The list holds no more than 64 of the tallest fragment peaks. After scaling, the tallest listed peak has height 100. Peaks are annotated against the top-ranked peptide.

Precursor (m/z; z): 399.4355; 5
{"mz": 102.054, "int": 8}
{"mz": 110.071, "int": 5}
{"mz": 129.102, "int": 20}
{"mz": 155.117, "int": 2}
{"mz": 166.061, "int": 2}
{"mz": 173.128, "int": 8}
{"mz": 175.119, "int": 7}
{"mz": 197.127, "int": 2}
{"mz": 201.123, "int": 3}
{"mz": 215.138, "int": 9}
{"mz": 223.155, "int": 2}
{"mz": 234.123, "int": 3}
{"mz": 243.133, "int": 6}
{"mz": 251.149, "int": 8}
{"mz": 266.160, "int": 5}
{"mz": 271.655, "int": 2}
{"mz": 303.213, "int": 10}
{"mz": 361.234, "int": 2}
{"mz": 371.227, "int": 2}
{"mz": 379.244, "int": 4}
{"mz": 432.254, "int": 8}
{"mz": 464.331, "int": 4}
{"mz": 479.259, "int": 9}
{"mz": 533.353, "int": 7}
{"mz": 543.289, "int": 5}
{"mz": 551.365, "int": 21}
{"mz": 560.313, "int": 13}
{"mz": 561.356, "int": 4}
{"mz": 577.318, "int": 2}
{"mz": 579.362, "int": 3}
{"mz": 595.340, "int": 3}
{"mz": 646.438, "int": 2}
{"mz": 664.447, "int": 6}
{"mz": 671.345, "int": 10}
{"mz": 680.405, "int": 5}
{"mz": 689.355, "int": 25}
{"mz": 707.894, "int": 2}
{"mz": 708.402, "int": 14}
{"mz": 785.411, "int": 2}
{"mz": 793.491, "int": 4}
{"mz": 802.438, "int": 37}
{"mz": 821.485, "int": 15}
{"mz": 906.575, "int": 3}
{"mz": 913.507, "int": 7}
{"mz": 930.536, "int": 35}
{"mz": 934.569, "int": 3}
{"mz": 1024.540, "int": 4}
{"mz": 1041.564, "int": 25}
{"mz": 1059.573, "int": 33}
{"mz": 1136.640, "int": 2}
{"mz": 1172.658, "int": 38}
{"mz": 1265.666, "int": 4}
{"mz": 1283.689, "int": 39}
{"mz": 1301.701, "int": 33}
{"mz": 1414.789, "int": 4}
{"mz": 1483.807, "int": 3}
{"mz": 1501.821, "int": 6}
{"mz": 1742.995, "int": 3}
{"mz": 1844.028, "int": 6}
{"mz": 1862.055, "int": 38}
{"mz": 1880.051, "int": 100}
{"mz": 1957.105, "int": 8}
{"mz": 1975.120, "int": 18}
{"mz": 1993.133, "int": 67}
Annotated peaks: 175.119 = y1 +R | 303.213 = y2 +K | 432.254 = y3 +E | 560.313 = y4 +Q | 689.355 = y5 +E | 802.438 = y6 +L | 930.536 = y7 +K | 1059.573 = y8 +E | 1172.658 = y9 +I | 1301.701 = y10 +E | 1414.789 = y11 +L | 707.894 = y11²⁺ | 1501.821 = y12 +S | 1742.995 = y14 +KL | 1880.051 = y15 +H | 251.149 = b2 +LH | 379.244 = b3 +K | 579.362 = b5 +LS | 821.485 = b7 +LE | 934.569 = b8 +I | 543.289 = y4-NH3 | 271.655 = y4-H2O²⁺ | 671.345 = y5-H2O | 785.411 = y6-NH3 | 913.507 = y7-NH3 | 1041.564 = y8-H2O | 1283.689 = y10-H2O | 1483.807 = y12-H2O | 1862.055 = y15-H2O | 361.234 = b3-H2O | 223.155 = a2 | 551.365 = a5 | 793.491 = a7 | 906.575 = a8 | 1993.133 = parent | 173.128 = int(LS-CO) | 201.123 = int(LS) | 215.138 = int(LE-CO) | 243.133 = int(LE) | 266.160 = int(HK) | 371.227 = int(IEK) | 102.054 = E immonium | 110.071 = H immonium
Likeliest peptide: LHKLSLEIEKLEQEKR, 0.99
Calculated monoisotopic mass: 1992.1368 Da
Precursor error: +2.2 ppm
Bond coverage: 15 of 15
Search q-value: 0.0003
Protein match: Sushi domain-containing protein (G3N0S9)
Organism: Bos taurus
Measured neutral mass: 1992.141 Da
Order taken from the database: none

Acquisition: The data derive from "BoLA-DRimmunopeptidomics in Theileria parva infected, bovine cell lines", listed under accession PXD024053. The biological source of the sample is Bos taurus. Which protease was used? None; the peptides were measured undigested.